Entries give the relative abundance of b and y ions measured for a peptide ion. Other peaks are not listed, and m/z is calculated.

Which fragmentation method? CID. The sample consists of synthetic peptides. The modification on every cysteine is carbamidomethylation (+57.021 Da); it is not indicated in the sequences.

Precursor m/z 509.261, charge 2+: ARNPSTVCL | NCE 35
228.146: 40 <b2>
292.133: 739 <y2>
342.188: 90 <b3>
363.698: 30 <b7 2+>
391.201: 120 <y3>
443.714: 859 <b8 2+>
492.249: 70 <y4>
526.273: 90 <b5>
627.321: 160 <b6>
676.333: 90 <y6>
726.389: 999 <b7>
790.376: 60 <y7>
886.420: 100 <b8>

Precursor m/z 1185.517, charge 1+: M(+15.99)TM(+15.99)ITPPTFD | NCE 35
479.214: 30 <y4>
576.266: 999 <y5>
610.258: 30 <b5>
677.314: 150 <y6>
707.310: 20 <b6>
790.398: 10 <y7>
905.411: 80 <b8>
937.434: 30 <y8>
1052.479: 470 <b9>

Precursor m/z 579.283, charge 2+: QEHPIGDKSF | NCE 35
450.732: 250 <y8 2+>
453.227: 250 <b8 2+>
496.240: 749 <y4>
496.743: 999 <b9 2+>
553.262: 375 <y5>
763.398: 250 <y7>
992.480: 250 <b9>

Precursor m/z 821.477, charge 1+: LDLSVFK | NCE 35
294.181: 150 <y2>
342.202: 20 <b3>
393.250: 100 <y3>
429.234: 80 <b4>
480.282: 80 <y4>
528.303: 70 <b5>
593.366: 999 <y5>
675.371: 60 <b6>
708.393: 30 <y6>

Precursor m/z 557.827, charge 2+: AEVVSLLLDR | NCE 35
175.119: 60 <y1>
201.087: 270 <b2>
290.146: 509 <y2>
300.155: 400 <b3>
399.224: 410 <b4>
403.230: 719 <y3>
457.787: 170 <y8 2+>
486.256: 190 <b5>
516.314: 659 <y4>
522.308: 20 <y9 2+>
599.340: 310 <b6>
629.398: 340 <y5>
712.424: 519 <b7>
716.430: 999 <y6>
815.499: 719 <y7>
825.508: 460 <b8>
914.567: 639 <y8>
940.535: 70 <b9>

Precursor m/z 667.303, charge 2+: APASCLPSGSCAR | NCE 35
240.134: 20 <b3>
319.140: 10 <y6 2+>
327.166: 20 <b4>
367.666: 20 <y7 2+>
406.187: 20 <y3>
487.197: 50 <b5>
493.219: 40 <y4>
550.240: 40 <y5>
583.258: 40 <y11 2+>
600.281: 240 <b6>
631.784: 130 <y12 2+>
637.272: 50 <y6>
734.325: 999 <y7>
784.366: 70 <b8>
841.387: 10 <b9>
847.409: 180 <y8>
1007.440: 100 <y9>
1094.472: 120 <y10>
1159.487: 10 <b12>
1165.509: 70 <y11>

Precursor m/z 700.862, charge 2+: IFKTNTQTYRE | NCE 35
261.160: 30 <b2>
304.162: 40 <y2>
353.200: 10 <b6 2+>
389.255: 50 <b3>
399.193: 30 <y6 2+>
456.215: 200 <y7 2+>
467.225: 130 <y3>
467.753: 50 <b8 2+>
490.302: 90 <b4>
506.738: 30 <y8 2+>
549.285: 20 <b9 2+>
568.273: 300 <y4>
570.786: 999 <y9 2+>
604.345: 90 <b5>
627.336: 350 <b10 2+>
644.320: 370 <y10 2+>
797.379: 120 <y6>
833.452: 20 <b7>
911.422: 310 <y7>
934.499: 20 <b8>
1012.469: 679 <y8>
1097.563: 20 <b9>
1140.564: 130 <y9>

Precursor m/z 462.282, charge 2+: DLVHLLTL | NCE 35
132.102: 40 <y1>
229.118: 150 <b2>
233.150: 699 <y2>
328.187: 120 <b3>
346.234: 80 <y3>
348.226: 70 <y6 2+>
396.734: 609 <b7 2+>
404.768: 280 <y7 2+>
578.330: 80 <b5>
596.377: 80 <y5>
691.414: 999 <b6>
695.445: 240 <y6>
792.461: 739 <b7>

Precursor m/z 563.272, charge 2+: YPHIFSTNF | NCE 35
166.086: 170 <y1>
261.123: 70 <b2>
280.129: 390 <y2>
381.177: 120 <y3>
398.182: 140 <b3>
423.711: 30 <b7 2+>
433.214: 40 <y7 2+>
468.209: 380 <y4>
480.732: 559 <b8 2+>
481.740: 599 <y8 2+>
511.266: 310 <b4>
615.277: 260 <y5>
658.335: 799 <b5>
728.361: 70 <y6>
745.367: 220 <b6>
846.414: 430 <b7>
865.420: 40 <y7>
960.457: 999 <b8>
962.473: 210 <y8>

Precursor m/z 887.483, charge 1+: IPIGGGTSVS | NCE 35
324.228: 24 <b3>
381.250: 36 <b4>
393.198: 24 <y4>
438.271: 48 <b5>
450.219: 12 <y5>
495.293: 59 <b6>
507.241: 36 <y6>
564.262: 155 <y7>
596.340: 107 <b7>
677.346: 59 <y8>
683.372: 143 <b8>
774.399: 333 <y9>
782.441: 999 <b9>

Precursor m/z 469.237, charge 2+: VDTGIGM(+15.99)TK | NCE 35
147.113: 20 <y1>
215.103: 400 <b2>
226.612: 10 <y4 2+>
248.160: 80 <y2>
283.154: 20 <y5 2+>
316.150: 150 <b3>
362.189: 440 <y7 2+>
373.172: 70 <b4>
395.196: 50 <y3>
419.702: 30 <y8 2+>
452.217: 999 <y4>
486.256: 320 <b5>
543.277: 30 <b6>
565.301: 200 <y5>
622.323: 400 <y6>
690.313: 60 <b7>
723.371: 889 <y7>
791.360: 40 <b8>
838.398: 120 <y8>

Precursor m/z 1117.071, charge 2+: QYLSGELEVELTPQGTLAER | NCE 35
375.199: 10 <y3>
488.283: 10 <y4>
607.822: 10 <y11 2+>
646.352: 30 <y6>
678.309: 20 <b6>
774.410: 40 <y7>
791.393: 30 <b7>
871.463: 759 <y8>
914.968: 30 <y17 2+>
920.436: 60 <b8>
971.510: 40 <y18 2+>
972.511: 360 <y9>
1019.504: 100 <b9>
1053.042: 20 <y19 2+>
1085.595: 999 <y10>
1148.547: 70 <b10>
1214.638: 210 <y11>
1261.631: 90 <b11>
1313.706: 90 <y12>
1362.679: 190 <b12>
1442.749: 60 <y13>
1555.833: 40 <y14>
1741.897: 20 <y16>
1828.929: 10 <y17>

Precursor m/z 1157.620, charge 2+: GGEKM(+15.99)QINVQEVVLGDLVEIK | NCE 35
372.188: 50 <b4>
389.239: 200 <y3>
488.308: 100 <y4>
519.223: 100 <b5>
601.392: 599 <y5>
615.793: 50 <b11 2+>
647.282: 100 <b6>
716.419: 150 <y6>
760.366: 400 <b7>
773.440: 699 <y7>
799.914: 50 <b15 2+>
857.427: 150 <b16 2+>
874.409: 200 <b8>
886.524: 799 <y8>
898.512: 50 <y16 2+>
913.969: 50 <b17 2+>
963.504: 50 <b18 2+>
972.030: 50 <y17 2+>
973.477: 450 <b9>
985.593: 699 <y9>
1028.025: 250 <b19 2+>
1036.077: 400 <y18 2+>
1084.661: 649 <y10>
1100.598: 100 <y19 2+>
1101.536: 400 <b10>
1213.704: 350 <y11>
1230.578: 200 <b11>
1329.647: 350 <b12>
1341.762: 599 <y12>
1428.715: 500 <b13>
1440.831: 300 <y13>
1541.799: 450 <b14>
1554.874: 999 <y14>
1598.821: 100 <b15>
1667.958: 250 <y15>
1713.848: 300 <b16>
1796.016: 100 <y16>
1826.932: 50 <b17>
1926.000: 150 <b18>
1943.052: 100 <y17>

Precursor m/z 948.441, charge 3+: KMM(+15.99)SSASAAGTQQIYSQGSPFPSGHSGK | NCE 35
291.166: 55 <y3>
326.643: 28 <b6 2+>
441.196: 55 <b9 2+>
457.230: 28 <y9 2+>
485.247: 55 <y5>
494.210: 55 <b4>
500.746: 28 <y10 2+>
520.231: 55 <b11 2+>
529.257: 55 <y11 2+>
572.279: 83 <y6>
581.242: 83 <b5>
584.260: 111 <b12 2+>
593.286: 83 <y12 2+>
636.802: 111 <y13 2+>
648.290: 139 <b13 2+>
652.279: 111 <b6>
669.331: 916 <y7>
704.832: 222 <b14 2+>
718.334: 166 <y14 2+>
739.311: 111 <b7>
774.876: 139 <y15 2+>
786.363: 55 <b15 2+>
810.348: 111 <b8>
816.400: 83 <y8>
829.879: 111 <b16 2+>
838.905: 139 <y16 2+>
881.386: 278 <b9>
893.909: 305 <b17 2+>
902.934: 250 <y17 2+>
913.453: 999 <y9>
922.419: 333 <b18 2+>
938.407: 361 <b10>
965.935: 55 <b19 2+>
981.969: 83 <y19 2+>
1000.485: 278 <y10>
1014.462: 28 <b20 2+>
1017.487: 139 <y20 2+>
1039.455: 194 <b11>
1053.006: 111 <y21 2+>
1057.506: 500 <y11>
1087.996: 111 <b21 2+>
1096.522: 194 <y22 2+>
1136.522: 28 <b22 2+>
1167.513: 166 <b12>
1175.557: 139 <y24 2+>
1180.038: 83 <b23 2+>
1185.565: 55 <y12>
1208.549: 166 <b24 2+>
1219.073: 250 <y25 2+>
1272.597: 305 <y13>
1277.078: 222 <b25 2+>
1292.590: 250 <y26 2+>
1295.572: 111 <b13>
1349.105: 139 <b27 2+>
1358.110: 389 <y27 2+>
1408.656: 222 <b14>
1435.660: 361 <y14>
1548.744: 83 <y15>
1571.719: 111 <b15>
1658.751: 55 <b16>